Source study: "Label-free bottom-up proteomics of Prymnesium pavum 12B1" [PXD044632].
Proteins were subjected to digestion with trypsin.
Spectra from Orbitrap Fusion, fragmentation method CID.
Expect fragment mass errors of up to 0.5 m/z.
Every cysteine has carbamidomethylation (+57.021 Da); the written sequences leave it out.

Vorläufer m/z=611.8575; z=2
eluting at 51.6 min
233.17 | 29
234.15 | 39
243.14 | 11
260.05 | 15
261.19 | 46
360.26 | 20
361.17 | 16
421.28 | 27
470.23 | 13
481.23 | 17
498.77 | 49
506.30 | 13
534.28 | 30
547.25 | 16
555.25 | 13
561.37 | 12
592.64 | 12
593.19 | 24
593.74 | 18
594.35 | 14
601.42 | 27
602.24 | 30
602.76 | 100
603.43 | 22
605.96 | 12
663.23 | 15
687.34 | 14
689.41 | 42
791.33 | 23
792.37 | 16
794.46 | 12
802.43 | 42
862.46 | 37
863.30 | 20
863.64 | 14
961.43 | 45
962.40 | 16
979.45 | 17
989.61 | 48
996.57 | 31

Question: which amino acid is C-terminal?
The residue is lysine (K).

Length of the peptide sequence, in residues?
The peptide has 11 residues.

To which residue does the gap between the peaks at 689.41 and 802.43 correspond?
Taking the difference yields 113.02, in agreement with leucine or isoleucine (L/I), residue mass 113.08.

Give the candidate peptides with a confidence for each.
IIGHIILNDSK, near certain

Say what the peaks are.
234.15 [y2], 689.41 [y6], 802.43 [y7], 470.23 [y8^2], 996.57 [y9], 498.77 [y9^2], 555.25 [y10^2], 421.28 [b4], 534.28 [b5], 989.61 [b9], 602.76 [parent-H2O^2]